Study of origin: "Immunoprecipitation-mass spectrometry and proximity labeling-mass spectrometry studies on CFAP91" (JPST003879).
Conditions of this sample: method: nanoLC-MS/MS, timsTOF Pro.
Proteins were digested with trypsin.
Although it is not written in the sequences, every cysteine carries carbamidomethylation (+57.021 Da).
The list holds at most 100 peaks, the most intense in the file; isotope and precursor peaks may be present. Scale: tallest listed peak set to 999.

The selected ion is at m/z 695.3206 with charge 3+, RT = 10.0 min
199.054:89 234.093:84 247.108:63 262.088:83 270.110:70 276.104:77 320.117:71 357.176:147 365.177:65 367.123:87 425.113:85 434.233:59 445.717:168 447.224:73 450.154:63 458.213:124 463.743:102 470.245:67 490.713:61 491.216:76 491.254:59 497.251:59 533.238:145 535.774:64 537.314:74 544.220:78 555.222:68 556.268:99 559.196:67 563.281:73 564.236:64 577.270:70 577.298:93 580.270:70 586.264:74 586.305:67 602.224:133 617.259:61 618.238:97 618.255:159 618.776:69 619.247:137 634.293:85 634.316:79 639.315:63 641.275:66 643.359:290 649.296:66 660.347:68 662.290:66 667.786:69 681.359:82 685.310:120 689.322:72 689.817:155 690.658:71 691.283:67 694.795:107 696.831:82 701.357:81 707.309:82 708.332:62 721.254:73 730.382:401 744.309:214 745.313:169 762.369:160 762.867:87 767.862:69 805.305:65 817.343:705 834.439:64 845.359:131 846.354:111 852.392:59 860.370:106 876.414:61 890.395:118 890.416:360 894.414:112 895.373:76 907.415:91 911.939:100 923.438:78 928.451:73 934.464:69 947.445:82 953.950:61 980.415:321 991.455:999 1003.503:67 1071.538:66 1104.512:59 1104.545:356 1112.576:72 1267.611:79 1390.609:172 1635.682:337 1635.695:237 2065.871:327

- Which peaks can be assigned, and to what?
  643.359 (y5), 730.382 (y6), 890.416 (y7), 445.717 (y7²⁺), 991.455 (y8), 1104.545 (y9), 1267.611 (y10), 634.316 (y10²⁺), 762.369 (y13²⁺), 876.414 (y15²⁺), 911.939 (y16²⁺), 262.088 (b2), 618.255 (b6), 817.343 (b8), 980.415 (b9), 689.817 (y11-NH3²⁺), 953.950 (y17-NH3²⁺), 234.093 (a2), 689.322 (precursor-H2O³⁺), 357.176 (int. ADLG), 497.251 (int. PHYV), 762.867 (y13²⁺ M+1)

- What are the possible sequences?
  {"CTADLGAQYITCSPHYVK": 0.99}